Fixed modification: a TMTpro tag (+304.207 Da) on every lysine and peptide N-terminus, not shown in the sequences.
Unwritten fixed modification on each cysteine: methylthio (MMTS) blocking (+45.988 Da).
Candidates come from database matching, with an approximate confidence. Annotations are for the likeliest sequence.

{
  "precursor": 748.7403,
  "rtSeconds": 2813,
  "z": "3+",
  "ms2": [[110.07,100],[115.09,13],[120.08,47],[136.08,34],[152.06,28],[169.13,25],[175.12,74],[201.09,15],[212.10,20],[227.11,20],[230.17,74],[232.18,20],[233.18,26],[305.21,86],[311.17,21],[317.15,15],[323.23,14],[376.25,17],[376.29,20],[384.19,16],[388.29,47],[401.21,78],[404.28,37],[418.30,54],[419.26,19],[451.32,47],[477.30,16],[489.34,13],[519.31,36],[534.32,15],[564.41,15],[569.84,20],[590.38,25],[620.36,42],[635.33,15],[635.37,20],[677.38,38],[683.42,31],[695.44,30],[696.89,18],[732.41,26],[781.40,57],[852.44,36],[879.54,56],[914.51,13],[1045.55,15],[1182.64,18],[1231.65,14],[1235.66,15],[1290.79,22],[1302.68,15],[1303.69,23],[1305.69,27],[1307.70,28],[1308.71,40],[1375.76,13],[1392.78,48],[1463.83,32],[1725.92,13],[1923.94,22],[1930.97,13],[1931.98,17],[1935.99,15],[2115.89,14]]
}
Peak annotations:
ion	m/z
tag ion	305.21
y3	401.21
y1	175.12
b4	781.40
y9	1392.78
imm. F	120.08
b1	404.28
b2	519.31
b5	852.44
imm. Y	136.08
y10	1463.83
y10²⁺	732.41
a1	376.29
y9²⁺	696.89
y7	1182.64
y3-NH3	384.19
y12	1725.92
y9-NH3	1375.76
First choice: VDFDAPLGYKEPER
Chance of being right: 99%
Could also be: n/a
Modified residues: only the fixed ones; Monoisotopic mass: 2243.2083 Da; Intensity explained: 36%; Cleavages seen: 7 of 13; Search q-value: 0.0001; Protein's organism: Homo sapiens; Measured neutral mass: 2243.199 Da; Cleavage: one end was not made by the enzyme

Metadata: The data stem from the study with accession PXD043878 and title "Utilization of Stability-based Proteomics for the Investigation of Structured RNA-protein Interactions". Sampled organism(s): Homo sapiens. Recorded for this sample: strain: LNCaP; material: nuclear lysate. The peptides result from digestion with trypsin. For these measurements the instrument was Orbitrap Exploris 480 and fragmentation was done by HCD.